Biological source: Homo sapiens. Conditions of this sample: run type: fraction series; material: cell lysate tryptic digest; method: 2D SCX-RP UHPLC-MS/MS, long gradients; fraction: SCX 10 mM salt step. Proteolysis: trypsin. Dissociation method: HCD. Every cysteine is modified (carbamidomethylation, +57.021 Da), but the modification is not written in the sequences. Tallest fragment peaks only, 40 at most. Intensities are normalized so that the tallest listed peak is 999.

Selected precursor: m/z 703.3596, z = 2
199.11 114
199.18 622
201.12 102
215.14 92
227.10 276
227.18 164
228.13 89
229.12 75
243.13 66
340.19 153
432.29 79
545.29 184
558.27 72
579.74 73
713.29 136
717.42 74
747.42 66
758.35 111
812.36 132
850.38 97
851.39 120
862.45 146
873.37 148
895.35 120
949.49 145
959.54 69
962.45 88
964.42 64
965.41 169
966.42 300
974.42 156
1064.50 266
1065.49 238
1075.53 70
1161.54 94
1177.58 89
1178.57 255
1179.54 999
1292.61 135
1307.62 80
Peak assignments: y4 = 432.29 | y7 = 747.42 | y8 = 862.45 | y9 = 949.49 | y10 = 1064.50 | y11 = 1179.54 | y12 = 1292.61 | b2 = 227.18 | b9 = 974.42 | y11-H2O = 1161.54 | a2 = 199.18 | internal LS = 201.12 | internal ID = 229.12
Leading candidate: IIDDSDSN(+0.98)LSVVK
Match confidence: toss-up, 50%
Other contenders: ILDDSDSN(+0.98)LSVVK - toss-up, 50%
The sequence fits with Ile and with Leu.